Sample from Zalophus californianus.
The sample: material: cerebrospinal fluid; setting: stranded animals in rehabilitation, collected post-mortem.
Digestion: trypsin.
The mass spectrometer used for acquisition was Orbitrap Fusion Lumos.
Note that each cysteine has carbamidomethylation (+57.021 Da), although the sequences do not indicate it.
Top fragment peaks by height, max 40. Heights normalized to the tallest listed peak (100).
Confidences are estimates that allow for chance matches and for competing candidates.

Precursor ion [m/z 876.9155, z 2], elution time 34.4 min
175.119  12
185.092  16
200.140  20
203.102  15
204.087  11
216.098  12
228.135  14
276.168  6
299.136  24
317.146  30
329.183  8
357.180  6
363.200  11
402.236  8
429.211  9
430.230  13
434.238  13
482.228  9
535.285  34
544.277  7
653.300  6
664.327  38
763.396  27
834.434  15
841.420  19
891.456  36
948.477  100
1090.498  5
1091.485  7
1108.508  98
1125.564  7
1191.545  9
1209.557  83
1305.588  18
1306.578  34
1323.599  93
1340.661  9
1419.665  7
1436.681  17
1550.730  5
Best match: TTNLNTCGGAVETASTR, 0.99
Matched intensity: 93% | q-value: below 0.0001 | Source protein: Pantetheinase (LOC113927558, A0A6J2DS03) | Precursor neutral mass: 1751.816 Da | Residues whose order the peaks leave open: none
Marked peaks:
175.119  12 [y1]
185.092  16 [b2-H2O]
200.140  20 [int(NL-CO)]
203.102  15 [b2]
204.087  11 [unassigned]
216.098  12 [int(TN)]
228.135  14 [int(NL)]
276.168  6 [y2]
299.136  24 [b3-H2O]
317.146  30 [b3]
329.183  8 [int(TNL)]
357.180  6 [int(GAVE)]
363.200  11 [y3]
402.236  8 [a4]
429.211  9 [unassigned]
430.230  13 [b4]
434.238  13 [y4]
482.228  9 [unassigned]
535.285  34 [y5]
544.277  7 [b5]
653.300  6 [y13-H2O++]
664.327  38 [y6]
763.396  27 [y7]
834.434  15 [y8]
841.420  19 [unassigned]
891.456  36 [y9]
948.477  100 [y10]
1090.498  5 [y11-H2O]
1091.485  7 [y11-NH3]
1108.508  98 [y11]
1125.564  7 [unassigned]
1191.545  9 [y12-H2O]
1209.557  83 [y12]
1305.588  18 [y13-H2O]
1306.578  34 [y13-NH3]
1323.599  93 [y13]
1340.661  9 [unassigned]
1419.665  7 [y14-NH3]
1436.681  17 [y14]
1550.730  5 [y15]